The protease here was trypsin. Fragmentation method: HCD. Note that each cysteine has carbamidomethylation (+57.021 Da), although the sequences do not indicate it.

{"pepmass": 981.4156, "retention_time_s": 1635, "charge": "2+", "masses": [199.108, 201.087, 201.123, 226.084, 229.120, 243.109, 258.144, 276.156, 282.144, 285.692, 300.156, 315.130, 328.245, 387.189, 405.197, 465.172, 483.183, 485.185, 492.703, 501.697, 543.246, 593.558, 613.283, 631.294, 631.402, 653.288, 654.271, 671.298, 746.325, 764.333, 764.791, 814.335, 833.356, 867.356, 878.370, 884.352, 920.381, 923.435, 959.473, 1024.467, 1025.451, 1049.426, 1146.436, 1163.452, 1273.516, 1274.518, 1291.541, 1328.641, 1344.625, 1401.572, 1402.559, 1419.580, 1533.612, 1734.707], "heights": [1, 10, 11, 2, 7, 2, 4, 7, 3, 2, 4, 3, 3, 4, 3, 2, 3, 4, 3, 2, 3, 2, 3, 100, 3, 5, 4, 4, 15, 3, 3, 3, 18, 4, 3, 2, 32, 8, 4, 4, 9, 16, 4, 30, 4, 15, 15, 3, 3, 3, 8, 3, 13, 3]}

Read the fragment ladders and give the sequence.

The precursor is at m/z 981.4156, its charge is 2+, and its neutral mass is 1960.817 Da.

y ions: C-terminus first, starting mass water plus a proton (19.018):
y2 276.156: +257.138 = a mass that would fit E + K, or R + T
y3 405.197: +129.041 = E
y5 631.294: +226.097 = a mass that would fit E + P
y6 746.325: +115.031 = D
y7 833.356: +87.031 = S
y8 920.381: +87.025 = S
y9 1049.426: +129.045 = maybe E
y10 1163.452: +114.026 = N
y12 1419.580: +256.128 = maybe Q + Q
y13 1533.612: +114.032 = N
Going from the last y ion to the whole peptide (MH+): 428.21 = an unresolved gap

Here is the b series, read from the N-terminus and starting from a proton (1.007):
b2 229.120: +228.113 = a mass that would fit D + L/I, or E + V, or M + P
b3 300.156: +71.036 = A
b5 543.246: +243.090 = a mass that would fit D + Q, or E + N, or G + W
b6 671.298: +128.052 = Q

b 300.156 plus y 1533.612 differs from the neutral mass plus two protons by 129.06 = E
b 671.298 plus y 1163.452 differs from the neutral mass plus two protons by 128.08 = Q

Putting the steps together: [gap 228.113]AENQQN[gap 129.045]SSD[gap 226.097]E[gap 257.138]. This is not a full sequence.

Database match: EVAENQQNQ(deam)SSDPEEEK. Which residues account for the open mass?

EV weighs 228.111, for the gap of 228.113.
Q(deam) weighs 129.043, for the gap of 129.045.
PE weighs 226.095, for the gap of 226.097.
EK weighs 257.138, for the gap of 257.138.
Whole peptide: calculated 1960.813 Da, measured 1960.817.

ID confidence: highly likely, 95%
Identified fragments:
| m/z | ion |
|---|---|
| 631.294 | y5 |
| 920.381 | y8 |
| 1163.452 | y10 |
| 833.356 | y7 |
| 1049.426 | y9 |
| 1274.518 | y11-NH3 |
| 1291.541 | y11 |
| 746.325 | y6 |
| 1533.612 | y13 |
| 201.123 | a2 |
| 201.087 | int AE |
| 1402.559 | y12-NH3 |
| 276.156 | y2 |
| 229.120 | b2 |
| 653.288 | b6-H2O |
| 654.271 | b6-NH3 |
| 867.356 | y15(2+) |
| 387.189 | y3-H2O |
| 671.298 | b6 |
| 485.185 | int PEEE |
| 258.144 | y2-H2O |
| 300.156 | b3 |
| 1273.516 | y11-H2O |
| 1146.436 | y10-NH3 |
| 282.144 | b3-H2O |
| 1419.580 | y12 |
| 315.130 | int AEN |
| 1401.572 | y12-H2O |
| 613.283 | y5-H2O |
| 543.246 | b5 |
| 405.197 | y3 |
| 243.109 | int NQ |